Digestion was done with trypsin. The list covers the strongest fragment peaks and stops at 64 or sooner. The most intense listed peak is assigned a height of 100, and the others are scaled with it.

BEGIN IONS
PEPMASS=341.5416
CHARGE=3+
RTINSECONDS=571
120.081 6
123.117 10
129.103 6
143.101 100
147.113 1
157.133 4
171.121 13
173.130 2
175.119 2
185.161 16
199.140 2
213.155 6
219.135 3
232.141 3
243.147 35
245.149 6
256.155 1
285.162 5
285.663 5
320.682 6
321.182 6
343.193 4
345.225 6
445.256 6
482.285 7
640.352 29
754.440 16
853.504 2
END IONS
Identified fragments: 640.352 [y6] | 482.285 [y4] | 345.225 [y3] | 320.682 [y6^2] | 285.162 [y5^2] | 232.141 [y2] | 175.119 [y1]
Rank 1: AVVLASHLGR - confident, 99%
Modified residues: none
Formula: C45H79N15O12
Matched intensity: 18%
Bond coverage: 6 of 9
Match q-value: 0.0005
Residues whose order the peaks leave open: A1-L4